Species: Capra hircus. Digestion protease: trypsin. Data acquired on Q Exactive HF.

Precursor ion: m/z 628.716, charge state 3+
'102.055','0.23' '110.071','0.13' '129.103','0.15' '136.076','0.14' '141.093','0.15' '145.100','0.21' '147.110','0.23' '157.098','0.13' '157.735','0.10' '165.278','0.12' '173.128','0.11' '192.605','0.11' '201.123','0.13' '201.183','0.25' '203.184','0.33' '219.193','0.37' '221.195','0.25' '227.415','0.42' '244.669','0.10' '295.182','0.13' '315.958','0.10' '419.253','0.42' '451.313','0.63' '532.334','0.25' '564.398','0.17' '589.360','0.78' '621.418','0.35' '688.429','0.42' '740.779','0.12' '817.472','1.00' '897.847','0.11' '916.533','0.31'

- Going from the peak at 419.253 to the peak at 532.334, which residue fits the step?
  The gap is 113.081, which matches leucine or isoleucine (L/I), residue mass 113.084.

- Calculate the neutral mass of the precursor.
  1883.126 Da, from (m/z − 1.00728) × 3.

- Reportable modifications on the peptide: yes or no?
  Reportable modification: yes; an iTRAQ 8-plex tag on the N-terminus and an iTRAQ 8-plex tag on K12.

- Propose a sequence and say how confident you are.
  (itraq8)-NIGVEVFSLGIK(itraq8), probability 99%

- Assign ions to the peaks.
  451.313 y1, 564.398 y2, 621.418 y3, 419.253 b1, 532.334 b2, 589.360 b3, 688.429 b4, 817.472 b5, 916.533 b6, 173.128 int. SL-CO, 201.123 int. SL, 102.055 imm E

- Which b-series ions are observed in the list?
  b1, b2, b3, b4, b5 and b6.

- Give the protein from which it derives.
  Collagen type XII alpha 1 chain (COL12A1, A0A452F8J7), residues 263 to 274.

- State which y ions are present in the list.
  y1, y2 and y3.

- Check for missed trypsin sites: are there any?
  None present.